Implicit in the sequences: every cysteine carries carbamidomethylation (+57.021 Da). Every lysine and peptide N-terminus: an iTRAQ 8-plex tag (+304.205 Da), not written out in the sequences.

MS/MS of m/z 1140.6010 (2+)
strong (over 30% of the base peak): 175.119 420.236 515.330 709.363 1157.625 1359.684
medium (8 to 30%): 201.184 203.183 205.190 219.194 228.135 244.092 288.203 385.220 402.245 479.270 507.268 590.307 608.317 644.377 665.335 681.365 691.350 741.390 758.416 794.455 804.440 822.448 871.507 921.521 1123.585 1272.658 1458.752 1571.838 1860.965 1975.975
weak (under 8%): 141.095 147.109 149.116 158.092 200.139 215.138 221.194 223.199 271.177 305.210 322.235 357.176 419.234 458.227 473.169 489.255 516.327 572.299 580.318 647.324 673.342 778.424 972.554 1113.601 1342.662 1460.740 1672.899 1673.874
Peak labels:
175.119,y1
288.203,y2
402.245,y3
515.330,y4
644.377,y5
758.416,y6
871.507,y7
972.554,y8
1157.625,y10
1272.658,y11
1359.684,y12
1458.752,y13
1571.838,y14
1672.899,y15
1860.965,y17
420.236,b1
507.268,b2
608.317,b3
709.363,b4
822.448,b5
921.521,b6
1123.585,b8
158.092,y1-NH3
271.177,y2-NH3
385.220,y3-NH3
741.390,y6-NH3
1342.662,y12-NH3
489.255,b2-H2O
590.307,b3-H2O
691.350,b4-H2O
804.440,b5-H2O
1975.975,b16-NH3
479.270,a2
580.318,a3
794.455,a5
200.139,int(LN-CO)
215.138,int(TI)
228.135,int(LN)
244.092,int(NE)
357.176,int(LNE)
458.227,int(TLNE)
305.210,intact tag
Best candidate: DSTTIVSDGQTLNEINIR - very strong, 99%
Modifications: only the fixed ones | Calculated monoisotopic mass: 2279.1912 Da | Bonds covered: 16 of 17 | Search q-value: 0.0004 | Protein's organism: Phaeodactylum tricornutum | Order not fixed by the main ion series: G9-Q10

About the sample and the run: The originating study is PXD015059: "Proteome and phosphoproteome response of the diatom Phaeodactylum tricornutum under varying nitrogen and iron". Organism: Phaeodactylum tricornutum. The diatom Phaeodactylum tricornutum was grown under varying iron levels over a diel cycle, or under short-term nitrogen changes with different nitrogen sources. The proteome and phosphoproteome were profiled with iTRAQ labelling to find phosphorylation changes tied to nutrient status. Sample details: material: cells. Protease for the digest: trypsin. MS used: LTQ Orbitrap Velos.